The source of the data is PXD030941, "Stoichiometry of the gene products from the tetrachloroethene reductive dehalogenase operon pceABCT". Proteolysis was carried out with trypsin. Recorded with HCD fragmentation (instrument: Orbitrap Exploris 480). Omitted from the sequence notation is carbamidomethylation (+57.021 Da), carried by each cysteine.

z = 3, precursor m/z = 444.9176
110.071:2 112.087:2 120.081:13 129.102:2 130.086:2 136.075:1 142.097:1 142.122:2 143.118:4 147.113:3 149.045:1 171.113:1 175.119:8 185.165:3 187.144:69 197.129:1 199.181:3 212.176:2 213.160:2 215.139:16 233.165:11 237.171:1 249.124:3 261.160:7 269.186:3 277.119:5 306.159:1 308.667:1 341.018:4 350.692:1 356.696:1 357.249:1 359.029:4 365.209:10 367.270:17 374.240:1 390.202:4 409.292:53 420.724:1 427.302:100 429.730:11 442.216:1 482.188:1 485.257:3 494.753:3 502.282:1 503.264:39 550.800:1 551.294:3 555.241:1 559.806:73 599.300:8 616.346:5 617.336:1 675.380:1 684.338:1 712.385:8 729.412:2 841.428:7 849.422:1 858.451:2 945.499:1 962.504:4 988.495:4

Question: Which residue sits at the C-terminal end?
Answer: Arginine (R)

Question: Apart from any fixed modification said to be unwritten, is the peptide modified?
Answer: The answer is no.

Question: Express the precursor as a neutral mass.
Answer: (m/z − 1.00728) × 3 = 1331.731 Da.

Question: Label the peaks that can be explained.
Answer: y1 = 175.119 | y4 = 502.282 | y5++ = 308.667 | y6 = 729.412 | y6++ = 365.209 | y7 = 858.451 | y7++ = 429.730 | y8++ = 503.264 | y9++ = 559.806 | y10++ = 616.346 | b2 = 215.139 | y4-NH3 = 485.257 | y5-NH3 = 599.300 | y6-NH3 = 712.385 | y6-NH3++ = 356.696 | y7-NH3 = 841.428 | y7-H2O++ = 420.724 | y8-NH3 = 988.495 | y8-NH3++ = 494.753 | y9-H2O++ = 550.800 | y9-NH3++ = 551.294 | b2-H2O = 197.129 | a2 = 187.144 | LF-CO internal = 233.165 | FE-CO internal = 249.124 | LF internal = 261.160 | FE internal = 277.119 | LFE internal = 390.202 | NGNR internal = 442.216 | Imm-R-NH3 = 112.087 | Imm-F = 120.081

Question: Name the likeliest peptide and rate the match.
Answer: TLLFEINGNRR (near certain, 99%)